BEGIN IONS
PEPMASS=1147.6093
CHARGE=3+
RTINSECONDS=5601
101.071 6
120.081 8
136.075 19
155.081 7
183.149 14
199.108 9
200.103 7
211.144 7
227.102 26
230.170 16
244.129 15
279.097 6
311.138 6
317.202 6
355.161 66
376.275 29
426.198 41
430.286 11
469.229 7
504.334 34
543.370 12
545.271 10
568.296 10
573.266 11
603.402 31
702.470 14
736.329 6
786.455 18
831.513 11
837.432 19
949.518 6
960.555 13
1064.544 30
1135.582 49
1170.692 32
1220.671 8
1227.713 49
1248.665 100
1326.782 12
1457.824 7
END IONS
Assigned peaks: 376.275 [y1], 504.334 [y2], 603.402 [y3], 702.470 [y4], 831.513 [y5], 960.555 [y6], 1170.692 [y8], 1227.713 [y9], 1326.782 [y10], 1457.824 [y11], 317.202 [b1], 430.286 [b2], 543.370 [b3], 786.455 [b6], 949.518 [b7], 1064.544 [b8], 1135.582 [b9], 1248.665 [b10], 1220.671 [a10], 155.081 [int. GP], 183.149 [int. LP-CO], 199.108 [int. PE-CO], 200.103 [int. QA], 211.144 [int. LP], 227.102 [int. PE], 279.097 [int. YD], 311.138 [int. FY], 355.161 [int. PEQ], 426.198 [int. PEQA], 469.229 [int. PIEE], 568.296 [int. PIEEV], 573.266 [int. PEQAF], 736.329 [int. PEQAFY], 101.071 [Imm-Q], 120.081 [Imm-F], 136.075 [Imm-Y], 230.170 [cleaved tag]
Proposed peptides:
#1 [+229.1629]-SILGGEYDALPEQAFYMVGPIEEVVQK[+229.1629], 0.99
Mods: a TMT 6/10/11-plex tag on the N-terminus and a TMT 6/10/11-plex tag on K27 | Formula: C152[13C]8H248N32[15N]2O47S | Precursor mass error: +2.0 ppm | Cleavages seen: 18 of 26 | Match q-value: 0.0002 | Residues the ladder does not order: G4-E6, P11-Y16, P20-I21

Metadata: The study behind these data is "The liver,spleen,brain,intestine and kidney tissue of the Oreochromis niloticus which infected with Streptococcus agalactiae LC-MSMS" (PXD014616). organism=Oreochromis niloticus niloticus. Recorded for this sample: fraction: 10. The proteins had been digested by trypsin. MS2 spectra: HCD, acquired on Q Exactive.